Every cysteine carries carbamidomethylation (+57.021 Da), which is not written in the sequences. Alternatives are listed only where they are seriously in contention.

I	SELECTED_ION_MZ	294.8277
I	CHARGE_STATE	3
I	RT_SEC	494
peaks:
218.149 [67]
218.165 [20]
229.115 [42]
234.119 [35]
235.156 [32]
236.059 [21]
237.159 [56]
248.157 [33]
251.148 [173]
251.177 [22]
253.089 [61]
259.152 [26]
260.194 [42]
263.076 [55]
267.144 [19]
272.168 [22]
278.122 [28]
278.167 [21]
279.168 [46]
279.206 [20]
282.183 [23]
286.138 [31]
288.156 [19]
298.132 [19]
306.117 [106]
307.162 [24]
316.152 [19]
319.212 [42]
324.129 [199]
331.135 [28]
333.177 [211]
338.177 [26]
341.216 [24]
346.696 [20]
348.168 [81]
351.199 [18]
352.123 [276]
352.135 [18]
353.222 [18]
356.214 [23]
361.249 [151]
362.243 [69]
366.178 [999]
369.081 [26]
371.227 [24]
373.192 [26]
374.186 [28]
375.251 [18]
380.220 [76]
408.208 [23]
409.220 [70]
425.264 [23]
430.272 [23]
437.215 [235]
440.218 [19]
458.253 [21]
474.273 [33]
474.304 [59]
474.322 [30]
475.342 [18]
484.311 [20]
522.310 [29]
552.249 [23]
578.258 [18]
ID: LHDALDAK, probability 0.85
Molecular formula: C38H63N11O13 | Calculated monoisotopic mass: 881.4607 Da | Share of listed intensity explained: 51% | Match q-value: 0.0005 | Neutral mass: 881.461 Da | Order taken from the database: L1-H2, A7-K8
Annotation:
y2 218.149
y3 333.177
y5^2 259.152
b2 251.148
b3 366.178
b4 437.215
y3-NH3 316.152
b3-H2O 348.168
a3 338.177
a4 409.220
int(HDA) 324.129

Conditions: Organisms in this study: Homo sapiens and Sus scrofa domesticus. The study tests whether human gastric organoids grown as monolayers at the air-liquid interface produce mucus (bioengineered gastric mucus) resembling native gastric mucus. Proteomics compares bioengineered mucus with native gastric mucus samples and a porcine gastric mucus/mucin sample. Proteins were cut into peptides with trypsin. MS/MS acquired on Bruker Daltonics timsTOF series.